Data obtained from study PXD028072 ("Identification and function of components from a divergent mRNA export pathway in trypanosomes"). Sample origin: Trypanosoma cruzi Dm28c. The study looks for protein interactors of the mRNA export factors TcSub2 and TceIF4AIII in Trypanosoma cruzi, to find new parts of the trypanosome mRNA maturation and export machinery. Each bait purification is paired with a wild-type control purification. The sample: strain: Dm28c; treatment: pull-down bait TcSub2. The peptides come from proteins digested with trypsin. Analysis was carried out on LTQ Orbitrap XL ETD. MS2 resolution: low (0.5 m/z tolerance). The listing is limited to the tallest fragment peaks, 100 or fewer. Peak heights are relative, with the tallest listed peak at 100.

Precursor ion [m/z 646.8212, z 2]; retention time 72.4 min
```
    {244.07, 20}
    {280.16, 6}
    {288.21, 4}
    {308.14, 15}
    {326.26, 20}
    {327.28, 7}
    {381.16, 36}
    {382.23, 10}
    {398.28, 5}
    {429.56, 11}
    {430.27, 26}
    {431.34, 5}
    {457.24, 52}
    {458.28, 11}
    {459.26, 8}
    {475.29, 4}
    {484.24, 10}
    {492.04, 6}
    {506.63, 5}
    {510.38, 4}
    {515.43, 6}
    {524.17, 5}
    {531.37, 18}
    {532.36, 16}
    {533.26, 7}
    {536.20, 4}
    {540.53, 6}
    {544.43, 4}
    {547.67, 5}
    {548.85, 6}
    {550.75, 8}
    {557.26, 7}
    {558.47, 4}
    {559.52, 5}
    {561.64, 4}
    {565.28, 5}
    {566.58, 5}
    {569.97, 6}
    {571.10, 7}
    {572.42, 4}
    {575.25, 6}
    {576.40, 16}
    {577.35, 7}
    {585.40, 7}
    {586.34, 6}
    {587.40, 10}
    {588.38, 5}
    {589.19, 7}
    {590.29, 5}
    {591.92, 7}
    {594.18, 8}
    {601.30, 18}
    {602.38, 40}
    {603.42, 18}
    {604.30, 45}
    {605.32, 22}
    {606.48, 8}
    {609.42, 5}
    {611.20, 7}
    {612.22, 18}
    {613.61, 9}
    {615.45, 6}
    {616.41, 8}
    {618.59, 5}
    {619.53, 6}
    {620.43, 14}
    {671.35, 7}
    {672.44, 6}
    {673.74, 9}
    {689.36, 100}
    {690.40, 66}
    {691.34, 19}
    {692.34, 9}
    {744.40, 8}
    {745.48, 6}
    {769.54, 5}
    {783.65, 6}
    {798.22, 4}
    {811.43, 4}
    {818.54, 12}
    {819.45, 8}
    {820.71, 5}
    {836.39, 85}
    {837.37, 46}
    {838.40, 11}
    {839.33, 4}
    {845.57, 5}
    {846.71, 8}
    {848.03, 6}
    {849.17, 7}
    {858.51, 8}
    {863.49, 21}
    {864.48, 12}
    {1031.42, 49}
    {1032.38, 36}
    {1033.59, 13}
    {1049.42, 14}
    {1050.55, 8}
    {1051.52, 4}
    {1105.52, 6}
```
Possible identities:
  (pyro)-QTLMFSATWPK (secure)
Mods: cyclisation to pyroglutamate on the N-terminus; Elemental formula: C61H89N13O16S; Intensity explained: 54%; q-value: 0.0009; Protein match: RNA helicase (TCDM_06568, V5BGF4); Species: Trypanosoma cruzi; Measured neutral mass: 1291.628 Da
Assigned peaks:
y6	689.36
y7	836.39
b4	457.24
b9-H2O	1031.42
y7 iso1	837.37
b5	604.30
y5	602.38
b9-H2O iso1	1032.38
y3	430.27
b5 iso1	605.32
b8	863.49
y2	244.07
b3	326.26
b6	691.34
y5 iso1	603.42
y4	531.37
b3-H2O	308.14
b9	1049.42
b8 iso1	864.48
b4 iso1	458.28
y8 2+	484.24
b6 iso1	692.34
b9 iso1	1050.55
b7-H2O	744.40
y5-NH3	585.40
y6-H2O	671.35
y3 iso1	431.34